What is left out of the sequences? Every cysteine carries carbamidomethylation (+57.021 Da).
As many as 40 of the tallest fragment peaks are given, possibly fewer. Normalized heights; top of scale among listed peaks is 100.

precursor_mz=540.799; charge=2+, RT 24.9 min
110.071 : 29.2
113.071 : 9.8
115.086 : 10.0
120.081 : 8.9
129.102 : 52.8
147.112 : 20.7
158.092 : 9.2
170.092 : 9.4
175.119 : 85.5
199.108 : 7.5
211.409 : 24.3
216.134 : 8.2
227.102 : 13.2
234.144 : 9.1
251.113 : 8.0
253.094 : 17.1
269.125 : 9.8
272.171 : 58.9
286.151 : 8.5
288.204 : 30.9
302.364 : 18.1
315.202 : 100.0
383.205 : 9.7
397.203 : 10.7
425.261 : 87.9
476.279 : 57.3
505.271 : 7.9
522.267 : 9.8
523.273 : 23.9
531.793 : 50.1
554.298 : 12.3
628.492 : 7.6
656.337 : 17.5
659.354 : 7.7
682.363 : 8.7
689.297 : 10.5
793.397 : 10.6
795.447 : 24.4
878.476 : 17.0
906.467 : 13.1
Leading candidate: ERLQEHLR, probability 0.99
Modified residues: none
Calculated monoisotopic mass: 1079.5836 Da
Cleavages seen: 7 of 7
Measured neutral mass: 1079.583 Da
Peak labels: y1 = 175.12 | y2 = 288.20 | y3 = 425.26 | y4 = 554.30 | y5 = 682.36 | y6 = 795.45 | y7(2+) = 476.28 | b2 = 286.15 | b5 = 656.34 | b6 = 793.40 | b6(2+) = 397.20 | b7 = 906.47 | y1-NH3 = 158.09 | b2-NH3 = 269.13 | a7 = 878.48 | prec-H2O(2+) = 531.79 | Imm-H = 110.07

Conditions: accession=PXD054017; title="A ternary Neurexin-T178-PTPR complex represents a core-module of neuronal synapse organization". Species listed for the study: Mus musculus and Rattus norvegicus. Sample details: material: brain membrane fraction; treatment: none (input membranes); method: Q Exactive HF-X, HCD top25. For digestion, trypsin was used. Peptides were fragmented with HCD.